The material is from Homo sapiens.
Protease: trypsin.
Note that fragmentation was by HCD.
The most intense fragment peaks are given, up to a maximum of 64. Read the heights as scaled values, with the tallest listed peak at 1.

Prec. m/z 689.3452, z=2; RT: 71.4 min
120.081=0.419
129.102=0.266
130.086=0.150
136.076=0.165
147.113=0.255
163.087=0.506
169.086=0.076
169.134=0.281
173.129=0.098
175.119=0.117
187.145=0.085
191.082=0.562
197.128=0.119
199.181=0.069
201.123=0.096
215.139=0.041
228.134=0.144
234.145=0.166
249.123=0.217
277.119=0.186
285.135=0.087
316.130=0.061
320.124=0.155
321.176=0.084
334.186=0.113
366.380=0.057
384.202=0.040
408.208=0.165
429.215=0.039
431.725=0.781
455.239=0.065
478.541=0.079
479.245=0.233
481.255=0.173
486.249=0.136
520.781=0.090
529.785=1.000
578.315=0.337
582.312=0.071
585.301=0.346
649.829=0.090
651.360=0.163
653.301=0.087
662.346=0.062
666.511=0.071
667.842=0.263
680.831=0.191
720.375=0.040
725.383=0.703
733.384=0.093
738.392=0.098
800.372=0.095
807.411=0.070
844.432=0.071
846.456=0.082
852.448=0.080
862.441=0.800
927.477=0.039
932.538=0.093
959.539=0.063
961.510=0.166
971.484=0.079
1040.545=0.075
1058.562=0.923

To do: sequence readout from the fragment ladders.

Converting the precursor at m/z 689.3452 (2+) to neutral mass gives 1376.676 Da.

The y ions, taken from the C-terminus, build up from water plus a proton (19.018):
y1 147.113: +128.095 = K
y2 234.145: +87.032 = S
y3 321.176: +87.031 = S
y4 408.208: +87.032 = S
y5 479.245: +71.037 = A
y6 578.315: +99.070 = V
y7 725.383: +147.068 = F
y8 862.441: +137.058 = H
y9 961.510: +99.069 = V
y10 1058.562: +97.052 = P
End of the y ladder to MH+: 319.12 = a gap of unknown composition

b series, N-terminal residue first, counted from a proton (1.007):
b1 191.082: +190.075 = F with the terminal +43.01
b2 320.124: +129.042 = E
b 653.301: +333.177 = a gap of unknown composition
b 800.372: +147.071 = F

The matching peptide is [+43.0058]-FEPVHFVASSSK; 1376.672 Da is its calculated mass.

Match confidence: 99%
Annotation:
147.113 y1
234.145 y2
321.176 y3
408.208 y4
479.245 y5
578.315 y6
725.383 y7
862.441 y8
431.725 y8²⁺
961.510 y9
481.255 y9²⁺
1058.562 y10
529.785 y10²⁺
191.082 b1
320.124 b2
653.301 b5
800.372 b6
129.102 y1-H2O
130.086 y1-NH3
844.432 y8-H2O
1040.545 y10-H2O
520.781 y10-H2O²⁺
585.301 y11-H2O²⁺
163.087 a1
680.831 prec-NH3²⁺
169.134 PV-CO internal
197.128 PV internal
285.135 HF internal
334.186 PVH internal
384.202 VHF internal
455.239 HFVA internal
651.360 PVHFVA internal
120.081 F immonium